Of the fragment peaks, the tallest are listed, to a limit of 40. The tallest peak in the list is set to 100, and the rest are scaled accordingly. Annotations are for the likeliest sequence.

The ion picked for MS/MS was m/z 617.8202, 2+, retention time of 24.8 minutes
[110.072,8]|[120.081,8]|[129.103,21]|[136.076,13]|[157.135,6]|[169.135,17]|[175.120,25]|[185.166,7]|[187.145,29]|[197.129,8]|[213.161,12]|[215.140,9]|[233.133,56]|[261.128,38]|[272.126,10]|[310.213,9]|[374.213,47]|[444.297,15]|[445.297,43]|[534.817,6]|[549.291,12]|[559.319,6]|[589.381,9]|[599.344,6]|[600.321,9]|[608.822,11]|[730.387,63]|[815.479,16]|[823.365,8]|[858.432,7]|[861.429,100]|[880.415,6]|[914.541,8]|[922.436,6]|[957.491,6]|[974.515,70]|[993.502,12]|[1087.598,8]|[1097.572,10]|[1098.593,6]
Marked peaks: y1 +R at 175.120; y5 at 559.319; y7 +GN at 730.387; y8 +M at 861.429; y9 +L at 974.515; y10 +L at 1087.598; b2 +M[Oxidation]L at 261.128; b3 +L at 374.213; y9-NH3 at 957.491; b2-CH4SO at 197.129; b3-CH4SO at 310.213; a2 at 233.133
Best hit: M[Oxidation]LLMGNEAIAR (very strong, 99%)
Mods: oxidation on M1
Calculated monoisotopic mass: 1233.6210 Da
Precursor mass error: +4.0 ppm
Matched intensity: 57%
Bond coverage: 6 of 10
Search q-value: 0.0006
From protein: Indolepyruvate oxidoreductase subunit IorA (SAMN02745219_00227, A0A1M6APK7)
Position in protein: 7-17

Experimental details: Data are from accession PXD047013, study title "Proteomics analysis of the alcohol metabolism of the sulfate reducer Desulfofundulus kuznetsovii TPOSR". Sample species: Desulfofundulus sp. TPOSR. The peptides result from digestion with trypsin. Measured on Orbitrap Exploris 480 (HCD).